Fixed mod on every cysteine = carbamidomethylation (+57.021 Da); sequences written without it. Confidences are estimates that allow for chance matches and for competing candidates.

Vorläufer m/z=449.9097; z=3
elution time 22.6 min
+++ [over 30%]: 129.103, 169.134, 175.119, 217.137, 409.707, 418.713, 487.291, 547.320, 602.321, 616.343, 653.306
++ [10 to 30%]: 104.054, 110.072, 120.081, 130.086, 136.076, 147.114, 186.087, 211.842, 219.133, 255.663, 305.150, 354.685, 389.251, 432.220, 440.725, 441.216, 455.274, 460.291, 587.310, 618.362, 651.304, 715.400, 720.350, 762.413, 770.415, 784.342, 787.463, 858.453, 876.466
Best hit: LRNAMGSASATIR
Certainty: secure, 99%
Chemical formula: C54H98N20O18S | Matched intensity: 22% | Backbone bonds with an ion: 7 of 12 | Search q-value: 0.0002 | Protein match: Titin (Ttn, A2ASS6) | Position in protein: 28736-28748 | Neutral mass: 1346.707 Da | Order not fixed by the main ion series: L1-A4, G6-S7, T11-I12
Peak annotations: 104.05: Imm-M, 175.12: y1, 219.13: b4-H2O 2+, 389.25: y3, 455.27: b4, 460.29: y4, 547.32: y5, 587.31: b12 2+, 618.36: y6, 762.41: y8

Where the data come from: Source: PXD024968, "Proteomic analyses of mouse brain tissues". Origin (species): Mus musculus. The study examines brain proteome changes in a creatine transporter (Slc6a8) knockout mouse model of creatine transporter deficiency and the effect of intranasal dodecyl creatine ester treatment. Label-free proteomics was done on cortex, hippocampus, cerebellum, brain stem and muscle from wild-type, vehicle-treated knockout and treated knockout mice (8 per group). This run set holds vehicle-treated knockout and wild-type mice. The enzyme used for digestion was trypsin. The instrument was Q Exactive HF, and the fragmentation method was HCD.